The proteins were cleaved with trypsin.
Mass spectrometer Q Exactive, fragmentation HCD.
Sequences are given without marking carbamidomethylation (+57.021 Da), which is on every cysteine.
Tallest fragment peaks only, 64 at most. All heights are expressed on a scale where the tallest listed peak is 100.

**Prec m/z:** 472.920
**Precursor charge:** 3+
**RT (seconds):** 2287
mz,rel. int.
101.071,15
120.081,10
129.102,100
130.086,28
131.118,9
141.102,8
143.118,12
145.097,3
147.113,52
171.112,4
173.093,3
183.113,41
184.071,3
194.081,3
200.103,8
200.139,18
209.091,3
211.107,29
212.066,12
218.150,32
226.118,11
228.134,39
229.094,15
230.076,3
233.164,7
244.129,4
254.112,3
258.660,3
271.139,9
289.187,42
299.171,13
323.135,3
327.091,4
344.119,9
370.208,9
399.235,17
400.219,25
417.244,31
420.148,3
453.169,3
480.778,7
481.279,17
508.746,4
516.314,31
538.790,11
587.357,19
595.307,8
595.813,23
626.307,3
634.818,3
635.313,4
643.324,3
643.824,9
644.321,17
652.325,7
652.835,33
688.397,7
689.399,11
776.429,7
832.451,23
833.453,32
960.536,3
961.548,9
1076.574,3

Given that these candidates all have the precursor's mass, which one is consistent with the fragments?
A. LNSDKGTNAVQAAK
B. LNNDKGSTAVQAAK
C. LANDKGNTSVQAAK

Answer: B (LNNDKGSTAVQAAK). The number of matched b and y ions is 11 for A, 14 for B and 9 for C.

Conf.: secure, 99%
Fragment ions: 101.071 [imm. Q]; 129.102 [y1-H2O]; 130.086 [y1-NH3]; 143.118 [int AV-CO]; 145.097 [y3²⁺]; 147.113 [y1]; 171.112 [int AV]; 173.093 [int TA]; 200.103 [int QA]; 200.139 [a2]; 211.107 [b2-NH3]; 218.150 [y2]; 228.134 [b2]; 229.094 [int NN]; 230.076 [int ND]; 244.129 [int DK]; 258.660 [y5²⁺]; 271.139 [int QAA]; 289.187 [y3]; 299.171 [int AVQ]; 344.119 [int NND]; 370.208 [int AVQA]; 399.235 [y4-H2O]; 400.219 [y4-NH3]; 417.244 [y4]; 480.778 [y10²⁺]; 516.314 [y5]; 587.357 [y6]; 595.307 [y12²⁺]; 643.324 [y13-H2O²⁺]; 643.824 [y13-NH3²⁺]; 688.397 [y7]; 832.451 [y9]; 960.536 [y10]